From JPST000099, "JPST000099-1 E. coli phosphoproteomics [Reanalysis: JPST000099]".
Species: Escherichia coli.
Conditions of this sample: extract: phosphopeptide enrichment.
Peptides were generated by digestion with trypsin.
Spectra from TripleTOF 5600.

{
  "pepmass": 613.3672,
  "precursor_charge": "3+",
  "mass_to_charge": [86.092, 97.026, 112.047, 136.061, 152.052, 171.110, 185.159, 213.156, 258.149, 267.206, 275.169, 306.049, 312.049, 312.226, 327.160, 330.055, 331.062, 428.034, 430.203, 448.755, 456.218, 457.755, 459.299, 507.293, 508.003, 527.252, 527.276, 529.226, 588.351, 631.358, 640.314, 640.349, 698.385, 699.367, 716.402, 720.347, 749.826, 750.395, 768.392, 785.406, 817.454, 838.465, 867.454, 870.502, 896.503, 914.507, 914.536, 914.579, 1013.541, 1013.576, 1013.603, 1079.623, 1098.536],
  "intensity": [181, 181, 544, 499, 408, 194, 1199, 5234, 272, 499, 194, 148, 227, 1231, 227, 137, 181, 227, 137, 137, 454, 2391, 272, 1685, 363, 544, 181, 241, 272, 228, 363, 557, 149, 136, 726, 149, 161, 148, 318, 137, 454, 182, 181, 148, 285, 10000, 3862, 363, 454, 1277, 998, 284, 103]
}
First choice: EILAVVEAVSNEKALPR, 50%
Measured neutral mass: 1837.080 Da
Assigned peaks:
y8-H2O++	448.76
y8++	457.76
y9++	507.29
y8-H2O+	896.50
y8+	914.51
y9+	1013.58